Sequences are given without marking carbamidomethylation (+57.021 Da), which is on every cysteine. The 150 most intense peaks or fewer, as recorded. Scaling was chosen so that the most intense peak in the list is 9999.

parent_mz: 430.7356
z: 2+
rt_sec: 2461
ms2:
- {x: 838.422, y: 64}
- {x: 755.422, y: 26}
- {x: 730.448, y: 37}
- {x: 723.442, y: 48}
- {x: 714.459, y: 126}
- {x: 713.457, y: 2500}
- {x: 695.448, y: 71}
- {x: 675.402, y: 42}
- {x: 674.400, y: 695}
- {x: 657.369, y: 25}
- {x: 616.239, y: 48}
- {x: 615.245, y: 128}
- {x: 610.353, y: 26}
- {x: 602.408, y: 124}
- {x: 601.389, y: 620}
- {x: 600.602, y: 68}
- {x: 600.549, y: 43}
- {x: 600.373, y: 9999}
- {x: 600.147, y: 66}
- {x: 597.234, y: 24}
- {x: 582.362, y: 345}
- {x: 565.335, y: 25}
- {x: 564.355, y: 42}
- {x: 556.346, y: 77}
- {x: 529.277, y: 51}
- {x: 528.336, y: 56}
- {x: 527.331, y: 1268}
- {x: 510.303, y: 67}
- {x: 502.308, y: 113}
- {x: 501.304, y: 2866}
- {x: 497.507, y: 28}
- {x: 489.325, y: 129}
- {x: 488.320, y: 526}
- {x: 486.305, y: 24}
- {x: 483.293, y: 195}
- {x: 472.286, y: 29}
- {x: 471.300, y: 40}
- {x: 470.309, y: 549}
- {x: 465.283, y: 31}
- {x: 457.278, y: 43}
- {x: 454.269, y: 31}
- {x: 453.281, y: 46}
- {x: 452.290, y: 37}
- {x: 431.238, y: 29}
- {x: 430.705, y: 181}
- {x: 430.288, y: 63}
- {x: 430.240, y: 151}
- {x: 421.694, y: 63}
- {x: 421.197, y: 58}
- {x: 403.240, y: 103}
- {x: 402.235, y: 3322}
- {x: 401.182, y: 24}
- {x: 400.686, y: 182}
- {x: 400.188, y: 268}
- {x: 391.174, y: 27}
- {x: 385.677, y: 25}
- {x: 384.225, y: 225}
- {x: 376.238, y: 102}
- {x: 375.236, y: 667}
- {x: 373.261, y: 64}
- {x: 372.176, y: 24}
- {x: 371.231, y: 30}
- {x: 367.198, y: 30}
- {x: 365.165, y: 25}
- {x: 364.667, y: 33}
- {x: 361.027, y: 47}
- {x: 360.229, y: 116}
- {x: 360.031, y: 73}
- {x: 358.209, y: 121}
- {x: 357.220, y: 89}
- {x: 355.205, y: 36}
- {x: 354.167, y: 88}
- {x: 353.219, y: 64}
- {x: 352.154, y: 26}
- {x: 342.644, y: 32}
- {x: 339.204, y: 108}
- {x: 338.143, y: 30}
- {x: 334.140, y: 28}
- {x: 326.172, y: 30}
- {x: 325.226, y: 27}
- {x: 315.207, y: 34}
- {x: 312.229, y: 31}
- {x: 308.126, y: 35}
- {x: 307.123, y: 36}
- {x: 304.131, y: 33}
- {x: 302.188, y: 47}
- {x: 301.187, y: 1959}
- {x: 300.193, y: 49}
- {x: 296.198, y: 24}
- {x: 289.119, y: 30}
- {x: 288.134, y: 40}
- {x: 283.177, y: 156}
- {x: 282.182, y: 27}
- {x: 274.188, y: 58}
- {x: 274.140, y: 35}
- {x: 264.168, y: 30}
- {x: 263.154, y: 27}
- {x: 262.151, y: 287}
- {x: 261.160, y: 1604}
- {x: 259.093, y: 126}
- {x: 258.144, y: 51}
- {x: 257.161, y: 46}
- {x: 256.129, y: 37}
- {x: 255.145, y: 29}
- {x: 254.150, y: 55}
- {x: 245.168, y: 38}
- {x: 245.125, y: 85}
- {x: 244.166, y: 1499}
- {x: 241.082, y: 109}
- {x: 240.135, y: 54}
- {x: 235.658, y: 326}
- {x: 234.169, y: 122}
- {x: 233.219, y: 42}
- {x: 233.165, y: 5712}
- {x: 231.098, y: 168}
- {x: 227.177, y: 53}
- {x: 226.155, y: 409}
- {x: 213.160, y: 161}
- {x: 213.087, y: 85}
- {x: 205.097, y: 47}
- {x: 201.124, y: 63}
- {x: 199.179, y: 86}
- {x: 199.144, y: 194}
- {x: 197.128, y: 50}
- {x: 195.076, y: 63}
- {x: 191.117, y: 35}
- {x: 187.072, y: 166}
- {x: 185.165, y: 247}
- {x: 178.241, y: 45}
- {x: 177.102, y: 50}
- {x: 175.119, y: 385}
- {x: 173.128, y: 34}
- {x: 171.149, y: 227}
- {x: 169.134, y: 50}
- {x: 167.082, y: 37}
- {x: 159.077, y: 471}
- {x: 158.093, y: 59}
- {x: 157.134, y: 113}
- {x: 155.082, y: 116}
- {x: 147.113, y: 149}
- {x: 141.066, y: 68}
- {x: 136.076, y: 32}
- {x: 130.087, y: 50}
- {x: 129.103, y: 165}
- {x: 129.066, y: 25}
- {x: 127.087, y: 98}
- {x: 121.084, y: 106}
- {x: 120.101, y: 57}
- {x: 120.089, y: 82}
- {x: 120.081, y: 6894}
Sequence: DAFGPVVR (99%)
PTMs: none; Chemical formula: C39H61N11O11; Calculated mass: 859.4552 Da; Cleavages seen: 5 of 7; Observed mass: 859.457 Da; Stretches of unproven order: D1-A2, P5-V6
Fragment matches:
120.081	immonium F
121.084	immonium F 13C
158.093	y1-NH3
159.077	a2
175.119	y1
187.072	b2
235.658	y4²⁺
254.150	int. GPV
257.161	y2-NH3
264.168	y5²⁺
274.188	y2
296.198	int. PVV
334.140	b3
353.219	int. GPVV
453.281	y4-NH3
470.309	y4
510.303	y5-NH3
527.331	y5
528.336	y5 13C
657.369	y6-NH3
674.400	y6
675.402	y6 13C
Apparently also in the isolation window: EELLLSR (2+, m/z 430.25): b2 259.093, y2 262.151, b3 372.176, y3 375.236, y4 488.320, y6 730.448

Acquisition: The sample material stems from Moorella thermoacetica ATCC 39073. Recorded for this sample: strain: ATCC 39073. Enzyme: trypsin. Fragment spectra were generated by HCD and measured on Orbitrap Fusion Lumos.